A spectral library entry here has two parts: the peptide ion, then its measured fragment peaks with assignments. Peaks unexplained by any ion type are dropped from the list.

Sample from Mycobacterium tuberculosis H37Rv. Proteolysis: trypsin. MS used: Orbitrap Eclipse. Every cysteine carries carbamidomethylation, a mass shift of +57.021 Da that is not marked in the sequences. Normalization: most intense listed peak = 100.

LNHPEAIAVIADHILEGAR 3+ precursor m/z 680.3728
110.0712; 56% Imm-H / 175.1188; 45% y1 / 246.1551; 14% y2 / 298.1406; 38% internal-PEA / 303.1781; 28% y3 / 347.1837; 21% b3-H2O / 348.1684; 12% b3-NH3 / 365.1940; 79% b3 / 398.2276; 26% y7²⁺ / 411.2240; 18% internal-PEAI
482.2607; 15% internal-PEAIA / 545.3055; 67% y5 / 547.7955; 11% y10²⁺ / 558.9775; 12% y16³⁺ / 581.3296; 20% internal-PEAIAV / 604.6630; 37% y17³⁺ / 605.0007; 49% y17³⁺ isotope / 642.6792; 10% y18³⁺ / 658.3881; 44% y6 / 674.7027; 22% precursor-NH3³⁺
675.0353; 32% precursor-NH3³⁺ isotope / 691.3680; 12% b13²⁺ / 691.8680; 14% b13²⁺ isotope / 758.3792; 11% b7-NH3 / 795.4470; 41% y7 / 837.9640; 58% y16²⁺ / 838.4654; 100% y16²⁺ isotope / 846.4468; 22% b8 / 910.4774; 36% y8 / 945.5166; 25% b9
981.5090; 57% y9 / 1094.5940; 51% y10 / 1193.6641; 26% y11 / 1244.6691; 14% b12 / 1264.6990; 29% y12
Match confidence: confident, 99%

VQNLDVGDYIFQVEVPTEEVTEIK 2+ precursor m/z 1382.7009
200.1392; 5% a2 / 211.1075; 8% b2-NH3 / 228.1341; 28% b2 / 243.1085; 6% internal-QN / 260.1974; 5% y2 / 276.1356; 3% internal-FQ / 325.1520; 4% b3-NH3 / 336.1196; 4% internal-GDY / 342.1778; 23% b3 / 356.1917; 6% internal-QNL
371.2266; 4% y3-H2O / 389.2363; 4% y3 / 427.2684; 7% a4 / 442.2276; 8% internal-NLDV / 449.2046; 4% internal-GDYI / 455.2646; 8% b4 / 457.1953; 16% internal-PTEE / 471.2231; 7% internal-QNLD / 490.2885; 15% y4 / 552.2748; 4% b5-H2O
553.2654; 12% b5-NH3 / 556.2635; 18% internal-PTEEV / 570.2893; 17% b5 / 589.3572; 6% y5 / 651.3412; 4% b6-H2O / 652.3331; 5% b6-NH3 / 669.3636; 5% b6 / 718.3986; 9% y6 / 841.4043; 4% b8 / 847.4423; 5% y7
987.4503; 5% b9-NH3 / 1004.4597; 7% b9 / 1045.5414; 100% y9 / 1117.5483; 4% b10 / 1144.6055; 19% y10 / 1273.6519; 23% y11 / 1372.7139; 12% y12 / 1500.7683; 4% y13
Match confidence: confident, 99%

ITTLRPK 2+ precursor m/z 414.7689
112.0868; 2% Imm-R-NH3 / 129.1022; 4% y1-H2O / 130.0862; 3% y1-NH3 / 147.1128; 2% y1 / 175.1066; 2% internal-TT-CO / 185.0925; 2% internal-TT-H2O / 187.1444; 32% a2 / 197.1287; 8% b2-H2O / 203.1031; 3% internal-TT / 215.1394; 11% b2
226.1554; 3% y2-H2O / 244.1662; 11% y2 / 270.1924; 2% internal-LR / 298.1776; 5% b3-H2O / 298.6985; 3% y5-H2O²⁺ / 307.7040; 4% y5²⁺ / 349.2230; 1% y6-H2O²⁺ / 358.2281; 4% y6²⁺ / 371.2411; 16% internal-TLR / 383.2413; 4% y3-NH3
400.2674; 7% y3 / 472.2891; 12% internal-TTLR / 496.3255; 2% y4-NH3 / 513.3522; 21% y4 / 585.3716; 1% b5 / 596.3892; 3% y5-H2O / 597.3734; 7% y5-NH3 / 614.3998; 89% y5 / 697.4369; 6% y6-H2O / 698.4241; 9% y6-NH3
715.4474; 100% y6
Match confidence: confident, 99%